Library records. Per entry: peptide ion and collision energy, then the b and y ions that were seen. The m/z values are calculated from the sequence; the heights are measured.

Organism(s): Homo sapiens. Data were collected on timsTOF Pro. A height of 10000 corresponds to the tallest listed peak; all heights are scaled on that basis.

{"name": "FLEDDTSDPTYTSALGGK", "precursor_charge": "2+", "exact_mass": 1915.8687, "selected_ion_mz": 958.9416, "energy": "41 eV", "msms": [[204.1343, 5977, "y2"], [261.1557, 5327, "y3"], [374.2398, 3372, "y4"], [390.2024, 10000, "b3"], [505.2293, 5205, "b4"], [532.3090, 7515, "y6"], [620.2562, 6152, "b5"], [633.3566, 3491, "y7"], [721.3039, 6333, "b6"], [796.4199, 4912, "y8"], [808.3359, 2839, "b7"], [897.4677, 4082, "y9"], [923.3629, 2781, "b8"], [994.5204, 5444, "y10"], [1109.5474, 5386, "y11"], [1196.5793, 2012, "y12"], [1297.6271, 3728, "y13"]]}

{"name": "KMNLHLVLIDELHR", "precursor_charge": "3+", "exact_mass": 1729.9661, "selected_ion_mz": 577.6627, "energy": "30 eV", "msms": [[312.1779, 6147, "y2"], [312.6679, 6821, "b5^2"], [369.2100, 5781, "b6^2"], [374.1856, 3958, "b3"], [418.7442, 6821, "b7^2"], [425.2619, 2656, "y3"], [475.2862, 4426, "b8^2"], [554.3045, 9585, "y4"], [554.3297, 4167, "y9^2"], [589.3417, 6460, "b10^2"], [622.8591, 5522, "y10^2"], [624.3286, 5469, "b5"], [669.3315, 10000, "y5"], [679.4012, 4219, "y11^2"], [736.4226, 3281, "y12^2"], [737.4127, 4480, "b6"], [782.4155, 6875, "y6"], [801.9429, 9009, "y13^2"], [836.4811, 6562, "b7"], [895.4996, 2448, "y7"], [949.5652, 3176, "b8"], [994.5680, 1146, "y8"], [1107.6521, 2917, "y9"]]}

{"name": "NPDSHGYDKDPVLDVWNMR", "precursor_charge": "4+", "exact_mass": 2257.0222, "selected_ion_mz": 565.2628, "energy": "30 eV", "msms": [[420.2024, 4082, "y3"], [507.7174, 5308, "b9^2"], [551.2208, 1497, "b5"], [606.2817, 7891, "y4"], [613.7573, 4082, "b11^2"], [663.2915, 612, "b12^2"], [705.3501, 8774, "y5"], [820.3770, 10000, "y6"], [854.4116, 3809, "y14^2"], [933.4611, 9795, "y7"], [966.4571, 4082, "y16^2"], [1032.5295, 2109, "y8"], [1129.4545, 2722, "b10"], [1129.5823, 5713, "y9"]]}

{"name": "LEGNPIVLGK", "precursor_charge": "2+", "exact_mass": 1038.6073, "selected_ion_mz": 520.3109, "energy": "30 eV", "msms": [[204.1343, 637, "y2"], [243.1339, 1326, "b2"], [300.1554, 1247, "b3"], [317.2183, 3328, "y3"], [414.1983, 1160, "b4"], [416.2867, 3875, "y4"], [511.2511, 1146, "b5"], [529.3708, 1151, "y5"], [624.3351, 546, "b6"], [626.4236, 10000, "y6"], [723.4036, 995, "b7"], [740.4665, 1569, "y7"], [797.4880, 6782, "y8"], [836.4876, 161, "b8"], [926.5306, 3704, "y9"]]}

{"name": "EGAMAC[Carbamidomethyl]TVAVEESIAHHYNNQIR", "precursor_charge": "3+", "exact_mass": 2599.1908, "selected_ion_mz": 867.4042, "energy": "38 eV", "msms": [[389.1489, 4312, "b4"], [541.2679, 5508, "y8^2"], [620.2167, 5269, "b6"], [741.3658, 6885, "y12^2"], [805.8871, 4910, "y13^2"], [807.4108, 4431, "y6"], [855.4213, 5630, "y14^2"], [890.9399, 5571, "y15^2"], [891.3699, 3833, "b9"], [940.4741, 4072, "y16^2"], [944.4697, 3054, "y7"], [990.4383, 3833, "b10"], [990.9979, 10000, "y17^2"], [1071.0133, 6709, "y18^2"], [1106.5319, 9463, "y19^2"], [1152.5657, 2395, "y9"], [1172.0521, 4551, "y20^2"], [1236.0813, 5688, "y22^2"]]}

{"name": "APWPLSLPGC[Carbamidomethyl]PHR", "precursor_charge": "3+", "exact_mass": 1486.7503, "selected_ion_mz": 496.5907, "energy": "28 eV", "msms": [[312.1779, 6753, "y2"], [362.1714, 8374, "y6^2"], [409.2306, 8291, "y3"], [569.2613, 8462, "y4"], [626.2827, 10000, "y5"], [723.3355, 5981, "y6"], [765.4294, 6494, "b7"]]}

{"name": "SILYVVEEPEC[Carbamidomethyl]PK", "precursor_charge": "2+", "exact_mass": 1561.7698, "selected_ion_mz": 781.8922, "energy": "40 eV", "msms": [[201.1234, 5649, "b2"], [314.2074, 10000, "b3"], [404.1962, 5332, "y3"], [477.2708, 1859, "b4"], [576.3392, 2351, "b5"], [630.2916, 5615, "y5"], [675.4076, 2140, "b6"], [759.3342, 2913, "y6"], [804.4502, 6562, "b7"], [888.3768, 3193, "y7"], [987.4452, 3228, "y8"], [1086.5135, 6807, "y9"], [1249.5769, 2876, "y10"], [1362.6610, 1578, "y11"]]}

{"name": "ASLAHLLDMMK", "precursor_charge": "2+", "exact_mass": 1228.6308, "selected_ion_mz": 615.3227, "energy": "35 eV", "msms": [[409.1938, 5586, "y3"], [480.2565, 8115, "b5"], [524.2207, 4417, "y4"], [593.3406, 5713, "b6"], [637.3048, 10000, "y5"], [706.4246, 6948, "b7"], [750.3889, 5586, "y6"], [821.4516, 6753, "b8"], [887.4478, 6885, "y7"], [952.4921, 714, "b9"], [958.4849, 4805, "y8"], [1083.5326, 4805, "b10"]]}

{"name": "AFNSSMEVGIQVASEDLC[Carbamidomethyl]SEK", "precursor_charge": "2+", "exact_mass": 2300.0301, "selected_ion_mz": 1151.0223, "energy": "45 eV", "msms": [[363.1874, 6172, "y3"], [751.3291, 8511, "y6"], [767.3029, 6064, "b7"], [866.3713, 1915, "b8"], [923.3928, 1915, "b9"], [1036.4768, 9683, "b10"], [1038.4408, 5747, "y9"], [1137.5093, 5215, "y10"], [1265.5677, 6807, "y11"], [1378.6519, 10000, "y12"], [1435.6733, 4893, "y13"], [1663.7843, 5747, "y15"]]}

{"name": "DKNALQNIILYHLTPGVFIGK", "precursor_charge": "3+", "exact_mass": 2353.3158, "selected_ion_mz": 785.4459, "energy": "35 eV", "msms": [[358.1721, 4155, "b3"], [429.2092, 7393, "b4"], [534.8137, 9155, "y10^2"], [616.3453, 8452, "y11^2"], [670.3519, 3240, "b6"], [712.3882, 6621, "b12^2"], [717.4294, 5845, "y7"], [768.9303, 7744, "b13^2"], [784.3948, 6899, "b7"], [818.4771, 6831, "y8"], [842.9929, 6406, "y15^2"], [897.4789, 4648, "b8"], [907.0222, 4014, "y16^2"], [931.5612, 4788, "y9"], [963.5642, 10000, "y17^2"], [999.0828, 3240, "y18^2"], [1010.5629, 4365, "b9"], [1019.5596, 7676, "b18^2"], [1068.6200, 4084, "y10"], [1231.6833, 5142, "y11"], [1286.7103, 3521, "b11"], [1570.9355, 4507, "y14"]]}